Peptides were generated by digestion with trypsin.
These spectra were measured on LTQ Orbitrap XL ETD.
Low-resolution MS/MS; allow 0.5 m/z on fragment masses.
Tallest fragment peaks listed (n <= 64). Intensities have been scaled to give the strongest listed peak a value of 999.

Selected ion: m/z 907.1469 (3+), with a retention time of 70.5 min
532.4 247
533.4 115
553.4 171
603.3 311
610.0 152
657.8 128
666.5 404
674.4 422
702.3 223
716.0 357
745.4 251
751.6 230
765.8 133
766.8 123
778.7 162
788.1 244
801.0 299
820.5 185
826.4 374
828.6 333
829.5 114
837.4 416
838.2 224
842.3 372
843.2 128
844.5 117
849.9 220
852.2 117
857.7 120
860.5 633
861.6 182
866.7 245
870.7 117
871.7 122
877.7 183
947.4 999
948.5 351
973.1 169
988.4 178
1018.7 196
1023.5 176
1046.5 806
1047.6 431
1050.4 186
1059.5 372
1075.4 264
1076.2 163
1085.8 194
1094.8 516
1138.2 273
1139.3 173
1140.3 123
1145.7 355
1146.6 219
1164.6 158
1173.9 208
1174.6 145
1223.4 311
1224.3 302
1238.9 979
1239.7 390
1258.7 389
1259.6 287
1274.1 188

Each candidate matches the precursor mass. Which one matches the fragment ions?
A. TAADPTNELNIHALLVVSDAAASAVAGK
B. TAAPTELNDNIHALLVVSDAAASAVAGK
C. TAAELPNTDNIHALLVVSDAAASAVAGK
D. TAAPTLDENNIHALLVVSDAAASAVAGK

The answer is B. Matching b and y ions: 21 for A, 24 for B, 21 for C and 22 for D.

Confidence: 99%
Fragment ions: 532.4 [y6], 603.3 [y7], 674.4 [y8], 745.4 [y9], 860.5 [y10], 947.4 [y11], 1046.5 [y12], 1145.7 [y13], 1018.7 [y21^2], 1075.4 [y22^2], 1238.9 [y25^2], 826.4 [y25^3], 1274.1 [y26^2], 788.1 [b15^2], 837.4 [b16^2], 1023.5 [b20^2], 1059.5 [b21^2], 1094.8 [b22^2], 1138.2 [b23^2], 1173.9 [b24^2], 1223.4 [b25^2], 828.6 [b16-H2O^2], 1164.6 [b24-H2O^2], 1258.7 [y14 or b26^2], 533.4 [y6 iso1], 861.6 [y10 iso1], 948.5 [y11 iso1], 1047.6 [y12 iso1], 1146.6 [y13 iso1]